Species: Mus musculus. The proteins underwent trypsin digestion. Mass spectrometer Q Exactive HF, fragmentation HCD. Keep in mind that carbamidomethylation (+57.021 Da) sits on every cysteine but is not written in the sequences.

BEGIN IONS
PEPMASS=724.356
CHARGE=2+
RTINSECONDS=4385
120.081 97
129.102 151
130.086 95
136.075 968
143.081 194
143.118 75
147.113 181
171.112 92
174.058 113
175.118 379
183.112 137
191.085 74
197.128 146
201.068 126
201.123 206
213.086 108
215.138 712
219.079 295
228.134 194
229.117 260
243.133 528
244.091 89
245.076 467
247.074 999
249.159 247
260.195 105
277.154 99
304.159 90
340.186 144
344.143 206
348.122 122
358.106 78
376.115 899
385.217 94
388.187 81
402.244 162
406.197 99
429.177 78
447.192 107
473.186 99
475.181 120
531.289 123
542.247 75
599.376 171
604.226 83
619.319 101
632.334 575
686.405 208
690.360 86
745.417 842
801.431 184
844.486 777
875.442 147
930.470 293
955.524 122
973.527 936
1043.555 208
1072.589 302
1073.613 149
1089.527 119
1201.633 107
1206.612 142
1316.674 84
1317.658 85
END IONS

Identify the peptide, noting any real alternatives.
MDEVEVLTENLR (confident)

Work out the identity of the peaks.
175.118 y1; 197.128 internal LT-H2O; 201.123 internal EV-CO; 215.138 internal LT; 219.079 a2; 228.134 internal NL; 229.117 internal EV; 244.091 internal EN; 245.076 internal DE; 247.074 b2; 344.143 internal DEV; 348.122 a3; 358.106 b3-H2O; 376.115 b3; 385.217 y3-NH3; 402.244 y3; 447.192 a4; 473.186 internal DEVE; 475.181 b4; 531.289 y4; 604.226 b5; 632.334 y5; 745.417 y6; 844.486 y7; 955.524 y8-H2O; 973.527 y8; 1072.589 y9; 1201.633 y10; 1316.674 y11
Probable co-eluting peptide: ELYLEDSPLELK, 2+, precursor 724.88. Ions: 147.113 y1; 243.133 b2; 260.195 y2; 406.197 b3; 599.376 y5; 686.405 y6; 801.431 y7; 930.470 y8; 1043.555 y9